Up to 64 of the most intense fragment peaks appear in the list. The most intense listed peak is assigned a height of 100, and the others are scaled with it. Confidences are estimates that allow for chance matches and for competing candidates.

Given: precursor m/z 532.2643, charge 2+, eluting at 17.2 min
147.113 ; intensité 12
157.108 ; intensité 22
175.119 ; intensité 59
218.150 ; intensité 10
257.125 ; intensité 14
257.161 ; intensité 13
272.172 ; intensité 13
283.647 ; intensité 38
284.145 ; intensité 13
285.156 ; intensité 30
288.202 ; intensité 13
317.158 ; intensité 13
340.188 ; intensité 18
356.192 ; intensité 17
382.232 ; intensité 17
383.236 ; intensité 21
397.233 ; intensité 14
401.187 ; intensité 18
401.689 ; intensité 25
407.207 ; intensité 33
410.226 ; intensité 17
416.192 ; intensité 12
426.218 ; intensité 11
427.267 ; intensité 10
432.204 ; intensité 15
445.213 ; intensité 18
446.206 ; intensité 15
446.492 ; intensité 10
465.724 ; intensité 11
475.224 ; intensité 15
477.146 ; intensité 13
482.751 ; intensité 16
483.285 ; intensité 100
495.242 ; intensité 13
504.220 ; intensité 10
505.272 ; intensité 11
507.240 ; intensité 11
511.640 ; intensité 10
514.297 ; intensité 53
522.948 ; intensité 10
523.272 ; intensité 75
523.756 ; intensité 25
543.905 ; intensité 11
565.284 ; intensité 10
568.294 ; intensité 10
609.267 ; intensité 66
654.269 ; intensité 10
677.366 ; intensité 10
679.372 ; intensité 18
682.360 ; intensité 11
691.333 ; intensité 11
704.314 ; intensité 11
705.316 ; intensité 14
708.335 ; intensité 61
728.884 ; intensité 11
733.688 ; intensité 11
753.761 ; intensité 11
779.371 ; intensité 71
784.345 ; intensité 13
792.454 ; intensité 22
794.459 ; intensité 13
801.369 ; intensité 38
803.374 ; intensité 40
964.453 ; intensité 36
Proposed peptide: VGQAVSDMTR
Estimated confidence: near certain
Modified residues: none | Chemical formula: C42H74N14O16S | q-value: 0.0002 | Protein match: Chorein N-terminal domain-containing protein (TGME49_291180, S8F0C5) | Location: 5083-5092 | Observed mass: 1062.514 Da
Labelled peaks: y(1)-18 = 157.108 | y(1) = 175.119 | int GQA = 257.125 | a(3) = 257.161 | b(3) = 285.156 | b(4) = 356.192 | y(3) = 407.207 | y(8)-18^2 = 445.213 | y(4)-18 = 504.220 | precursor-17^2 = 523.756 | y(5) = 609.267 | y(6) = 708.335 | y(7) = 779.371 | y(9) = 964.453

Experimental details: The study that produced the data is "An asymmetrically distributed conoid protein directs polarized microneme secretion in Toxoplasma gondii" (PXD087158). Taxonomy: Toxoplasma gondii ME49. Sample details: extract: streptavidin enrichment of biotinylated proteins, in-gel tryptic digest. Digestion of the proteins employed trypsin.